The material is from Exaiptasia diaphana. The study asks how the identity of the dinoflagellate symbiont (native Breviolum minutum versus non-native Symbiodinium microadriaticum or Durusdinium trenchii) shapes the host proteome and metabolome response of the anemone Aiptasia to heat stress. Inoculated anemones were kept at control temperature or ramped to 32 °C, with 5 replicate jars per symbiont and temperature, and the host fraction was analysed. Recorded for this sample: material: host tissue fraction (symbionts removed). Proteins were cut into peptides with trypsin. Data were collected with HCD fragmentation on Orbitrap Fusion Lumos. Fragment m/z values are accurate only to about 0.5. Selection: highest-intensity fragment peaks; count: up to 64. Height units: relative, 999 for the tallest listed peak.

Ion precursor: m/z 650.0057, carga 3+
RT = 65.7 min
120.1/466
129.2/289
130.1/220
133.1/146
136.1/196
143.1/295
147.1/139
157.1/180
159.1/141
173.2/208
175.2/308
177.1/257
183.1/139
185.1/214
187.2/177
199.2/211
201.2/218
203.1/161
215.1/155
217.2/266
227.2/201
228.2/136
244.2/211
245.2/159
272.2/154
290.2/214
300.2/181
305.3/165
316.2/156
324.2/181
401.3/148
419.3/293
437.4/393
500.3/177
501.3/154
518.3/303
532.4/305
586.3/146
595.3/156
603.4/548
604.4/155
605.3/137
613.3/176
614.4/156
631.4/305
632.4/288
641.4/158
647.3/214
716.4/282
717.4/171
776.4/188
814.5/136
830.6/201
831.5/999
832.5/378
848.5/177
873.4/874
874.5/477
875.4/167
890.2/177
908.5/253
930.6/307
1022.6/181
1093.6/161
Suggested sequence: TTSEVILNC[+57.0215]VDIAINSAK (99%)
Modified residues: carbamidomethylation on C9 | Theoretical neutral mass: 1946.9983 Da | Precursor mass error: -1.5 ppm | Intensity explained: 41% | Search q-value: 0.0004 | Source protein: Aminopeptidase (A0A913YH94) | Residues: 98-115 | Taxon: Exaiptasia diaphana | Residues the ladder does not order: E4-V5, L7-C9, D11-I12, I14-N15, S16-A17
Identified fragments: y1-18 at 129.2; y1 at 147.1; a2 at 175.2; b2-18 at 185.1; b2 at 203.1; b3 at 290.2; y3 at 305.3; b4-18 or y4-18 at 401.3; y4 or b4 at 419.3; b5-18 at 500.3; b5 at 518.3; y5 at 532.4; y6 at 603.4; y6 13C at 604.4; b6 at 631.4; y8-17 at 814.5; y8 at 831.5; y8 13C at 832.5; y16^2+ at 873.4; y9 at 930.6